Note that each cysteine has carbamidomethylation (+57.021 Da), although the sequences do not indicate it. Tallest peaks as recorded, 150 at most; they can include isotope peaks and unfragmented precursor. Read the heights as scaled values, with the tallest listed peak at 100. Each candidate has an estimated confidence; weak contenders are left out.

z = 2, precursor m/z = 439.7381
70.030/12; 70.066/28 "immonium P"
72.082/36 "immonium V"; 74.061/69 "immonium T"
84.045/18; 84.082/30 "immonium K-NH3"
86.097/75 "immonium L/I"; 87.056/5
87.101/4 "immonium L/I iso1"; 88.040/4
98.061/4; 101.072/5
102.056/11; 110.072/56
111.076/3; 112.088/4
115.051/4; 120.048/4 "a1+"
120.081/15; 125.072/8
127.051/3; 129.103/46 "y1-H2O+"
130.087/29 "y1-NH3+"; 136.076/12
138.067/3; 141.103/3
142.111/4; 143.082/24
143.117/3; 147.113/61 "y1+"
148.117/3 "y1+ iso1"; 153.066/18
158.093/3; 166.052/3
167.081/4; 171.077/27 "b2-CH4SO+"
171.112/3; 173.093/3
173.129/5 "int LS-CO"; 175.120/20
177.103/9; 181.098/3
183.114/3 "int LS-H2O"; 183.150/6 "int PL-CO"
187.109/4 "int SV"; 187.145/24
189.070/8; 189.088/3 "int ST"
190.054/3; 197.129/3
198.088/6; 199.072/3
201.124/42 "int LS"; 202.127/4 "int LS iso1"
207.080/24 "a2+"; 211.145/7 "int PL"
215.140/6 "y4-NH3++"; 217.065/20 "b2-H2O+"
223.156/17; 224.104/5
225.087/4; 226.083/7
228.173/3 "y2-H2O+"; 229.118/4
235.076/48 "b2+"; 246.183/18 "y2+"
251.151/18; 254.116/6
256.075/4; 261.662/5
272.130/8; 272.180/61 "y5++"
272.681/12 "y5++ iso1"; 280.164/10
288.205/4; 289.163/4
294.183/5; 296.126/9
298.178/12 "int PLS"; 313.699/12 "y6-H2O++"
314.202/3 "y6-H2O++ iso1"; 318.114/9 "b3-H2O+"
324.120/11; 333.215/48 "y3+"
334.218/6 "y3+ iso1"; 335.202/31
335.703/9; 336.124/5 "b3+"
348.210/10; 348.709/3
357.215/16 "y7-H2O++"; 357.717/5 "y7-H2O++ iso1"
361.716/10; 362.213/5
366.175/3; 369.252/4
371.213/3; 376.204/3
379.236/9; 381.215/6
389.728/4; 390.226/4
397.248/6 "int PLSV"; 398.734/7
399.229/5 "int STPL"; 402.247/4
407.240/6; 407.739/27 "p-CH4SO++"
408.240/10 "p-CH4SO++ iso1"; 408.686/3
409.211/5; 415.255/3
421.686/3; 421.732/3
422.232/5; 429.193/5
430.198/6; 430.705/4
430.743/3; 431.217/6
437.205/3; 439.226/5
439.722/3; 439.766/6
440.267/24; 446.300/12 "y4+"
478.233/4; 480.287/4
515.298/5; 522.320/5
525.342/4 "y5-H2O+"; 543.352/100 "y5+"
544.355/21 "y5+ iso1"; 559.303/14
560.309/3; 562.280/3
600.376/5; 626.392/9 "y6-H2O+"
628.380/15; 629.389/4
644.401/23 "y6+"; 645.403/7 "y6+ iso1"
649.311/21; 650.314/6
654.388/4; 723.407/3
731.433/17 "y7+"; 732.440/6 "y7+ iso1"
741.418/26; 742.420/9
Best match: M[Oxidation]STPLSVK [0.99]
Monoisotopic mass: 877.4579 Da; Bond coverage: 7 of 7; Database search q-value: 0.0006; Protein: Receptor-interacting serine/threonine-protein kinase 1 (RIPK1, Q13546); Protein's organism: Homo sapiens; Measured neutral mass: 877.462 Da; Cleavage: one end was not made by the enzyme

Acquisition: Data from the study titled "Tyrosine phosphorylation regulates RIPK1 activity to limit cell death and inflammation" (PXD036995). Origin (species): Homo sapiens. Recorded for this sample: strain: HEK293T; material: cells; genotype: overexpression of Flag-tagged human RIPK1; treatment: anti-Flag pull-down of Flag-RIPK1; extract: anti-Flag immunoprecipitate, in-gel tryptic digest. Proteins were proteolysed with trypsin. Fragment spectra were generated by HCD and measured on Orbitrap Fusion.